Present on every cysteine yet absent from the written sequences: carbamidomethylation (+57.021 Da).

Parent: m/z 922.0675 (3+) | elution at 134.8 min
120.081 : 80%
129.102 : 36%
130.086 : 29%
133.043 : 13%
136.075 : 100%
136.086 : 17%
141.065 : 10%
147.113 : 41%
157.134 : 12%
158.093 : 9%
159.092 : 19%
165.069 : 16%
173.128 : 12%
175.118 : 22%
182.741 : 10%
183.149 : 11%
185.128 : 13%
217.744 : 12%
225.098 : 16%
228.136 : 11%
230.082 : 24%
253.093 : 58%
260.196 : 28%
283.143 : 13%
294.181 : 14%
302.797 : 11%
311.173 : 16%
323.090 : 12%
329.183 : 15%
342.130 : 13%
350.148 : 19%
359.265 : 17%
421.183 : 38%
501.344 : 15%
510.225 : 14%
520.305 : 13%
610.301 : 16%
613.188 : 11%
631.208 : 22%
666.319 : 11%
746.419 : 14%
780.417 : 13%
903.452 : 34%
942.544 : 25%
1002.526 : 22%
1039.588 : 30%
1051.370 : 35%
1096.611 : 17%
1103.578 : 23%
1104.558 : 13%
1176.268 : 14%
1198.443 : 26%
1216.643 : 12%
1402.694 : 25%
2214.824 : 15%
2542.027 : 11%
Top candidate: DHPAPEDCEFYM[Oxidation]CGPPVMNAAVIK (99%)
Formula: C119H178N30O38S4
Calculated monoisotopic mass: 2763.1801 Da
Backbone bonds with an ion: 13 of 23
Protein: Na(+)-translocating NADH-quinone reductase subunit F (nqrF, B4EUT9)
Residues: 366-389
Organism: Proteus mirabilis
Ion assignments:
- 120.081: imm F
- 129.102: y1-H2O
- 130.086: y1-NH3
- 133.043: imm C(cam)
- 136.075: imm Y
- 147.113: y1
- 225.098: a2
- 253.093: b2
- 260.196: y2
- 294.181: int PPV
- 342.130: int PED
- 350.148: b3
- 359.265: y3
- 421.183: b4
- 501.344: y5
- 520.305: y10 2+
- 610.301: int PPVMNA
- 746.419: y7
- 942.544: y9
- 1039.588: y10
- 1051.370: b9
- 1096.611: y11
- 1198.443: b10

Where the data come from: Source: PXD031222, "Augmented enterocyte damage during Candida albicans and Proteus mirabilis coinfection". Species listed for the study: Candida albicans and Proteus mirabilis HI4320. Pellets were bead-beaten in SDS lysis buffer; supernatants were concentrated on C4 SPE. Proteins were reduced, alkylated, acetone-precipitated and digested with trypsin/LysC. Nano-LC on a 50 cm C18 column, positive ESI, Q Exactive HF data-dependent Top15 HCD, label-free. Experimental condition: strain: HI4320; medium: KBM cell culture medium; treatment: none (unconditioned medium); time: 5 h. Peptides were generated by digestion with trypsin. The mass spectrometer was Q Exactive HF.